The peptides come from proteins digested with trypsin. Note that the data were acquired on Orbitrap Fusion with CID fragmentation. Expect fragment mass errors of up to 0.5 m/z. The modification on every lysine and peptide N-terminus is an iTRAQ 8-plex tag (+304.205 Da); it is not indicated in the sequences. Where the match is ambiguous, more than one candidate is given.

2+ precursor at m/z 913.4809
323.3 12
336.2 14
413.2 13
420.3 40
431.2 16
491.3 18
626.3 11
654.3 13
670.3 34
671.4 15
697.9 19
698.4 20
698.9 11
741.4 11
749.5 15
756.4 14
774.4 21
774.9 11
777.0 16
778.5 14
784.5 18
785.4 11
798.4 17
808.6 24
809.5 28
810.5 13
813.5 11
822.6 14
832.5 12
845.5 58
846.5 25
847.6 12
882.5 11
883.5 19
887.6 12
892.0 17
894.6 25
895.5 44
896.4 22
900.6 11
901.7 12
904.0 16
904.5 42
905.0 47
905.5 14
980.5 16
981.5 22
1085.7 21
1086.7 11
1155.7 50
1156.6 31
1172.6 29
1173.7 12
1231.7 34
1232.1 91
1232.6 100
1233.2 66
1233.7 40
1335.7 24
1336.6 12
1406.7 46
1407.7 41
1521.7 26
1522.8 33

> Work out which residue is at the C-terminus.
Arginine (R).

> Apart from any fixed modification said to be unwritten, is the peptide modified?
No, nothing to report.

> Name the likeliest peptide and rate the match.
DAYSGGAVNLYHVR (0.99)

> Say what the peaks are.
y7 900.6
y10 1085.7
y11 1172.6
y12 1335.7
y13 1406.7
b1 420.3
b2 491.3
b3 654.3
b4 741.4
b5 798.4
y6-NH3 784.5
y7-NH3 883.5
a3 626.3
prec-H2O^2 904.5
y6-NH3 iso1 785.4
y10 iso1 1086.7
y11 iso1 1173.7
y12 iso1 1336.6
y13 iso1 1407.7